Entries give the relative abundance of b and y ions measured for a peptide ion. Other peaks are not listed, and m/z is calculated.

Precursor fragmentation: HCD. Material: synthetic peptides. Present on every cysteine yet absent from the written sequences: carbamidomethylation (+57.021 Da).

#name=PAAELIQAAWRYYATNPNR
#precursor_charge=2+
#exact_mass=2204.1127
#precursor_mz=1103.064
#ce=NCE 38
m/z;intensité;attribution
169.10;34;b2
175.12;37;y1
240.13;40;b3
289.16;3;y2
369.18;100;b4
386.21;24;y3
482.26;51;b5
500.26;8;y4
595.34;11;b6
601.31;6;y5
672.34;8;y6
723.40;4;b7
741.87;3;y12^2
794.44;5;b8
805.89;3;y13^2
835.41;9;y7
865.48;4;b9
918.98;8;y15^2
998.47;16;y8
1207.66;4;b11
1819.91;6;b16
//

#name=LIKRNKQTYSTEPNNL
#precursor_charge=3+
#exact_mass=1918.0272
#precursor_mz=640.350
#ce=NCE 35
m/z;intensité;attribution
132.10;15;y1
227.18;9;b2
246.14;16;y2
360.19;2;y3
377.26;2;b6^2
441.29;5;b7^2
457.24;13;y4
491.81;10;b8^2
511.37;5;b4
573.34;23;b9^2
616.86;18;b10^2
625.41;5;b5
667.38;22;b11^2
731.90;100;b12^2
753.51;9;b6
780.43;6;b13^2
837.45;21;b14^2
881.57;7;b7
894.47;5;b15^2
982.62;4;b8
1145.68;7;b9
1232.71;3;b10
1333.76;1;b11
1462.80;9;b12
//

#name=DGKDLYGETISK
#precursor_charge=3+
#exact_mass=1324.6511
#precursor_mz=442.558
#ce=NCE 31
m/z;intensité;attribution
147.11;19;y1
173.06;3;b2
224.64;3;y4^2
234.14;68;y2
301.15;15;b3
347.23;22;y3
399.21;2;y7^2
416.18;37;b4
448.28;47;y4
529.26;92;b5
577.31;17;y10^2
577.32;17;y5
605.82;2;y11^2
634.34;100;y6
692.33;7;b6
749.35;6;b7
797.40;7;y7
878.39;2;b8
1025.52;1;y9
//

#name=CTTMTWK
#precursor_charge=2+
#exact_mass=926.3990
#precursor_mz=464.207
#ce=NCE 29
m/z;intensité;attribution
147.11;39;y1
262.09;27;b2
333.19;46;y2
363.13;7;b3
434.24;53;y3
565.28;33;y4
666.33;100;y5
767.38;38;y6
//

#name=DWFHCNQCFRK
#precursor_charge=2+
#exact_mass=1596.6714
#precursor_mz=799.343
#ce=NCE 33
m/z;intensité;attribution
147.11;2;y1
302.11;58;b2
303.21;7;y2
449.18;4;b3
450.28;7;y3
506.73;7;y7^2
575.26;100;y8^2
586.24;15;b4
610.31;13;y4
648.79;61;y9^2
726.29;10;b10^2
738.37;12;y5
741.83;36;y10^2
746.27;8;b5
852.41;41;y6
860.31;3;b6
988.37;4;b7
1012.45;99;y7
1148.40;2;b8
1149.50;63;y8
1296.57;18;y9
//

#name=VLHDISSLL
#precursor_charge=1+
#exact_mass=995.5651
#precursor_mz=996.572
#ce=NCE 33
m/z;intensité;attribution
350.22;54;b3
465.25;100;b4
578.33;41;b5
647.36;9;y6
665.36;19;b6
752.39;15;b7
784.42;12;y7
865.48;9;b8
//

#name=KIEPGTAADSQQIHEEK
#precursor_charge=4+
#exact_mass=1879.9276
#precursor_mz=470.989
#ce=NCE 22
m/z;intensité;attribution
147.11;4;y1
263.16;1;b5^2
271.63;2;y4^2
276.16;6;y2
313.68;5;b6^2
349.20;6;b7^2
371.23;13;b3
371.84;4;y9^3
384.72;3;b8^2
392.20;2;y6^2
395.52;10;y10^3
405.20;5;y3
419.20;12;y11^3
452.88;6;y12^3
456.23;5;y7^2
499.75;35;y8^2
504.24;5;y14^3
525.30;17;b5
542.26;9;y4
557.26;89;y9^2
584.95;1;y16^3
592.78;100;y10^2
626.35;23;b6
628.30;47;y11^2
655.34;5;y5
678.82;6;y12^2
697.39;22;b7
707.33;2;y13^2
768.43;2;b8
783.40;5;y6
//

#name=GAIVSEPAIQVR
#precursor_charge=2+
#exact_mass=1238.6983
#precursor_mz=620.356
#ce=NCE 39
m/z;intensité;attribution
129.07;3;b2
175.12;14;y1
242.15;39;b3
274.19;5;y2
341.22;3;b4
342.21;5;y6^2
402.25;7;y3
428.25;1;b5
515.33;4;y4
586.37;5;y5
683.42;100;y6
725.38;1;b8
812.46;13;y7
899.49;66;y8
998.56;25;y9
1111.65;1;y10
//

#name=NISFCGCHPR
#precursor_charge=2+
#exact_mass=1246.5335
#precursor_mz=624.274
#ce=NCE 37
m/z;intensité;attribution
175.12;65;y1
228.13;32;b2
272.17;35;y2
409.23;13;y3
626.28;36;y5
786.31;58;y6
933.38;23;y7
1020.41;100;y8
//

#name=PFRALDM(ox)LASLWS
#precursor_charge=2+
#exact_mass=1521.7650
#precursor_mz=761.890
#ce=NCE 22
m/z;intensité;attribution
292.13;72;y2
401.23;5;b3
405.21;7;y3
472.27;1;b4
480.75;4;b8^2
492.25;9;y4
516.27;14;b9^2
559.79;41;b10^2
563.28;4;y5
585.35;5;b5
616.33;42;b11^2
676.37;1;y6
700.38;20;b6
709.37;100;b12^2
823.40;3;y7
847.41;4;b7
960.50;7;b8
1031.53;22;b9
1118.57;17;b10
1231.65;79;b11
//

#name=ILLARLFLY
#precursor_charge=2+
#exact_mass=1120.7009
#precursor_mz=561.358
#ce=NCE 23
m/z;intensité;attribution
182.08;32;y1
227.18;48;b2
295.17;23;y2
340.26;6;b3
414.28;10;b7^2
442.23;2;y3
448.27;7;y7^2
470.82;16;b8^2
504.82;3;y8^2
555.32;2;y4
567.40;4;b5
680.48;6;b6
711.42;4;y5
782.46;19;y6
827.55;38;b7
895.54;100;y7
940.63;32;b8
1008.62;12;y8
//